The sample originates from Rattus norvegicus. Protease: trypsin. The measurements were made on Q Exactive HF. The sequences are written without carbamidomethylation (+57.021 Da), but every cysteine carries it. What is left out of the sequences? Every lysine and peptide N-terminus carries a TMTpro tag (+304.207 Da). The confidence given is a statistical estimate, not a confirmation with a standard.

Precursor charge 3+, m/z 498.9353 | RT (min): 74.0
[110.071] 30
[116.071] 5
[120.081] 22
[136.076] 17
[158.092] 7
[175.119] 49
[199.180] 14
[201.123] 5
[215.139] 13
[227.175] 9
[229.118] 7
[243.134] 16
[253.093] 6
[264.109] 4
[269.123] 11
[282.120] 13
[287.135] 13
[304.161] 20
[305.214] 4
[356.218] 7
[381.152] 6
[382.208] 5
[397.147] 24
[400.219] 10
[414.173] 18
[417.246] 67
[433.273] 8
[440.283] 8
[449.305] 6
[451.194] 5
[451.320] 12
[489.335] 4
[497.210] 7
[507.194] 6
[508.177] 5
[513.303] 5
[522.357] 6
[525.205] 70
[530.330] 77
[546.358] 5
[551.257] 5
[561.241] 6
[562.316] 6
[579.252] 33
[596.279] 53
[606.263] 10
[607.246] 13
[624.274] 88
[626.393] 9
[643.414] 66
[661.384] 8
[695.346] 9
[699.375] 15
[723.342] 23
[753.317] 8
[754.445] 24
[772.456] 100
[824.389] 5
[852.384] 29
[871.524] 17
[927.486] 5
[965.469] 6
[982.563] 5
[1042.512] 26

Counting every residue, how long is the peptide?
Length: 10 residues.

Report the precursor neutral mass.
Evaluating 3 × (m/z − 1.00728) gives 1493.784 Da.

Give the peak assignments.
175.119 y(1)+ +R | 304.161 y(2)+ +E | 417.246 y(3)+ +I | 852.384 y(7)+ | 965.469 y(8)+ +L | 433.273 b(1)+ +Q | 530.330 b(2)+ +P | 643.414 b(3)+ +L | 158.092 y(1)-NH3+ | 287.135 y(2)-NH3+ | 400.219 y(3)-NH3+ | 513.303 b(2)-NH3+ | 305.214 cleaved tag

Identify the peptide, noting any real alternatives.
QPLSSNM(+15.99)IER
Conf.: 99%